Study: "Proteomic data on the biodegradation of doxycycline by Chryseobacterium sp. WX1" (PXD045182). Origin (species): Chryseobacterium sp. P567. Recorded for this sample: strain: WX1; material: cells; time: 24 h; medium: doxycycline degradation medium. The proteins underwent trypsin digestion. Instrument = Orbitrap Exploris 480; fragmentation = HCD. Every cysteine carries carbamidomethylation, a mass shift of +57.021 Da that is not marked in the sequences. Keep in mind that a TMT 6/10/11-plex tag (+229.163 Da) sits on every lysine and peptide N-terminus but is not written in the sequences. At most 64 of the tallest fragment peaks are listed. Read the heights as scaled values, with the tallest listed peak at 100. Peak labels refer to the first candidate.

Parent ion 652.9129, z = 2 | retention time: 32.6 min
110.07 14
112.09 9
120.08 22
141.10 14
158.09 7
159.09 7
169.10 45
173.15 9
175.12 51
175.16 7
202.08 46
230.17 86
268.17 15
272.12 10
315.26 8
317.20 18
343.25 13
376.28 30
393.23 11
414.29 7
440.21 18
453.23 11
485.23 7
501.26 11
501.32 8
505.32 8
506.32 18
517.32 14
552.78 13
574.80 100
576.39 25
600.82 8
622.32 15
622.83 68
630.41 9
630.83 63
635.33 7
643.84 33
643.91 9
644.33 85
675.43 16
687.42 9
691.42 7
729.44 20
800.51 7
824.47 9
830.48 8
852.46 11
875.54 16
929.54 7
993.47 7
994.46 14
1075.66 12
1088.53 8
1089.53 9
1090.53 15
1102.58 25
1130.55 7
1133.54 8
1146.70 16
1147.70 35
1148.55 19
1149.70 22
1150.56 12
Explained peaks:
ion	m/z
y(1) +K	376.28
y(2) +E	505.32
y(4) +GL	675.43
y(6) +SL	875.54
b(1) +S	317.20
b(3) +IS	517.32
b(4) +L	630.41
b(5) +G	687.42
b(6) +L	800.51
b(7) +E	929.54
prec-18^2	643.91
whole tag	230.17
Sequence: SISLGLEK
Probability correct: 85%
Close rivals: -
Elemental formula: C53[13C]8H107N11[15N]2O17 | Precursor error: -0.3 ppm | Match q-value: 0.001 | Order not shown by the fragments: none